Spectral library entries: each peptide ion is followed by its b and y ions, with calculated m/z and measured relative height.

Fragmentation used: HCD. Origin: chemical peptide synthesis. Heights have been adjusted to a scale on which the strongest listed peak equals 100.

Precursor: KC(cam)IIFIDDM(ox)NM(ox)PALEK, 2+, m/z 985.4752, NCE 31
peak 147.113 / 14 y1
peak 276.155 / 20 y2
peak 289.133 / 43 b2
peak 389.239 / 33 y3
peak 402.217 / 56 b3
peak 515.301 / 55 b4
peak 557.329 / 100 y5
peak 662.369 / 47 b5
peak 704.365 / 5 y6
peak 707.314 / 6 b11++
peak 775.453 / 36 b6
peak 818.408 / 4 y7
peak 890.480 / 12 b7
peak 965.443 / 13 y8
peak 1005.507 / 7 b8
peak 1080.470 / 6 y9
peak 1195.497 / 33 y10
peak 1308.581 / 18 y11
peak 1455.649 / 14 y12
peak 1568.734 / 6 y13

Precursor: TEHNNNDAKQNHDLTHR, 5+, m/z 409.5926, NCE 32
peak 156.593 / 6 y2++
peak 175.119 / 82 y1
peak 231.098 / 5 b2
peak 260.137 / 16 y6+++
peak 312.178 / 54 y2
peak 368.156 / 16 b3
peak 383.535 / 16 y9+++
peak 389.701 / 38 y6++
peak 407.215 / 34 y10+++
peak 413.226 / 100 y3
peak 445.557 / 21 y11+++
peak 446.723 / 16 y7++
peak 482.199 / 6 b4
peak 510.752 / 18 y8++
peak 526.310 / 89 y4
peak 574.800 / 46 y9++
peak 596.242 / 10 b5
peak 610.318 / 31 y10++
peak 641.337 / 85 y5
peak 667.832 / 9 y11++
peak 778.395 / 18 y6
peak 892.438 / 10 y7

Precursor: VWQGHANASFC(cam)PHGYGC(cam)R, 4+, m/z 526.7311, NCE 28
peak 175.119 / 8 y1
peak 286.155 / 22 b2
peak 375.161 / 8 y6++
peak 392.171 / 2 y3
peak 423.687 / 14 y7++
peak 503.703 / 7 y8++
peak 545.230 / 25 y14+++
peak 555.234 / 5 y4
peak 564.237 / 28 y15+++
peak 577.237 / 7 y9++
peak 606.923 / 60 y16+++
peak 612.256 / 25 y5
peak 620.753 / 13 y10++
peak 656.271 / 9 y11++
peak 668.950 / 100 y17+++
peak 713.293 / 19 y12++
peak 748.812 / 19 y13++
peak 749.315 / 24 y6
peak 817.341 / 8 y14++
peak 845.852 / 16 y15++
peak 846.368 / 35 y7
peak 1006.398 / 5 y8

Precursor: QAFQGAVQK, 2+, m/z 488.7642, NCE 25
peak 147.113 / 22 y1
peak 200.103 / 22 b2
peak 275.171 / 18 y2
peak 315.682 / 11 y6++
peak 347.171 / 24 b3
peak 374.240 / 15 y3
peak 389.216 / 27 y7++
peak 445.277 / 8 y4
peak 475.230 / 3 b4
peak 502.298 / 100 y5
peak 603.289 / 1 b6
peak 630.357 / 29 y6
peak 702.357 / 2 b7
peak 777.425 / 40 y7
peak 830.416 / 2 b8
peak 848.462 / 8 y8

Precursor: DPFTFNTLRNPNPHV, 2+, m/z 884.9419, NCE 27
peak 213.087 / 3 b2
peak 255.145 / 6 y2
peak 352.198 / 46 y3
peak 360.155 / 6 b3
peak 461.203 / 5 b4
peak 563.294 / 9 y5
peak 603.799 / 2 b10++
peak 608.271 / 2 b5
peak 652.325 / 3 b11++
peak 654.844 / 4 y11++
peak 677.337 / 5 y6
peak 705.368 / 9 y12++
peak 709.347 / 8 b12++
peak 722.314 / 1 b6
peak 757.873 / 4 b13++
peak 778.902 / 6 y13++
peak 823.362 / 2 b7
peak 826.402 / 24 b14++
peak 827.428 / 100 y14++
peak 833.438 / 7 y7
peak 946.522 / 5 y8
peak 1047.569 / 6 y9
peak 1092.547 / 7 b9
peak 1161.612 / 9 y10
peak 1206.590 / 11 b10
peak 1303.643 / 4 b11
peak 1308.681 / 8 y11
peak 1409.728 / 5 y12
peak 1417.686 / 26 b12

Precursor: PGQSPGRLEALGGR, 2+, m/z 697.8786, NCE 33
peak 175.119 / 100 y1
peak 283.140 / 100 b3
peak 370.172 / 50 b4
peak 473.283 / 100 y5
peak 513.296 / 50 y10++
peak 680.347 / 50 b7
peak 922.474 / 100 b9

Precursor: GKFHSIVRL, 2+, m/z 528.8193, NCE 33
peak 132.102 / 11 y1
peak 186.124 / 39 b2
peak 288.203 / 8 y2
peak 333.192 / 21 b3
peak 362.727 / 49 y6++
peak 387.271 / 9 y3
peak 436.261 / 37 y7++
peak 463.272 / 10 b8++
peak 470.251 / 13 b4
peak 500.355 / 13 y4
peak 587.388 / 100 y5
peak 724.446 / 90 y6
peak 769.436 / 5 b7
peak 871.515 / 60 y7

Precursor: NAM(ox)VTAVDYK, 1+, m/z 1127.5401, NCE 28
peak 147.113 / 6 y1
peak 186.087 / 5 b2
peak 310.176 / 40 y2
peak 333.123 / 86 b3
peak 425.203 / 51 y3
peak 432.191 / 65 b4
peak 524.271 / 71 y4
peak 533.239 / 49 b5
peak 595.309 / 80 y5
peak 604.276 / 75 b6
peak 696.356 / 100 y6
peak 703.344 / 73 b7
peak 795.425 / 32 y7
peak 818.371 / 45 b8
peak 942.460 / 17 y8
peak 981.435 / 18 b9
peak 1013.497 / 9 y9